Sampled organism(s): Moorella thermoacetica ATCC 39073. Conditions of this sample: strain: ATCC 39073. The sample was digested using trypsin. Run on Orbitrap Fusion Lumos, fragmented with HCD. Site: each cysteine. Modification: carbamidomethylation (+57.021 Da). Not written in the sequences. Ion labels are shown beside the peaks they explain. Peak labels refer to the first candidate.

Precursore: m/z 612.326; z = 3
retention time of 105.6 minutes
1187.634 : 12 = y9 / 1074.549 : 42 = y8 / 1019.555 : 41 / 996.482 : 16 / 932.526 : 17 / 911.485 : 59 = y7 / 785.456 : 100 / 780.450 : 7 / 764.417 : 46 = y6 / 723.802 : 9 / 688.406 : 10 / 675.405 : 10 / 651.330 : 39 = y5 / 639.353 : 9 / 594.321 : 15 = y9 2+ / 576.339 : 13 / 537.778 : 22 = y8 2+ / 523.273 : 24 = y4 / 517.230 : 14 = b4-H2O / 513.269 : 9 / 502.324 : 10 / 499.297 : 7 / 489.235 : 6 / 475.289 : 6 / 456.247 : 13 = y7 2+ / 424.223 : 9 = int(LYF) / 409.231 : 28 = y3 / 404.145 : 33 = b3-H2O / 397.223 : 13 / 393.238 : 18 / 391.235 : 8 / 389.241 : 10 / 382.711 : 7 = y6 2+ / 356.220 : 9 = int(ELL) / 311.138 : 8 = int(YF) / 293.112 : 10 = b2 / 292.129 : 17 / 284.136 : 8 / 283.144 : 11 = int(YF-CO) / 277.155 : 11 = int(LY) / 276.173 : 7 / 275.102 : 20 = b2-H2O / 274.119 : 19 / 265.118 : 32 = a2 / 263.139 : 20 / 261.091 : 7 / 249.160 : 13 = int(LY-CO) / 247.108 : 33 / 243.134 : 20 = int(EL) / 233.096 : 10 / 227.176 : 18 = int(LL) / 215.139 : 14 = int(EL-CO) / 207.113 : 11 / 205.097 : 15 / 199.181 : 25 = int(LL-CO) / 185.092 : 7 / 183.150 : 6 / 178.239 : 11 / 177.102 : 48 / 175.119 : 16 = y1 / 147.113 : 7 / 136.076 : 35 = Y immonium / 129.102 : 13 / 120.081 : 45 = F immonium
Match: EYELLLYFLQNPHR
Estimated probability: 90%
Formula: C87H127N21O23
Monoisotopic mass: 1833.9414 Da
Matched intensity: 54%
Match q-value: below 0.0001
Order taken from the database: E1-Y2, E3-L5, P12-H13
Apparently also in the isolation window: GFSFPWLLEK [z=2] - 147.113 -> y1, 205.097 -> b2, 292.129 -> b3, 389.241 -> y3, 502.324 -> y4, 688.406 -> y5, 785.456 -> y6, 932.526 -> y7, 1019.555 -> y8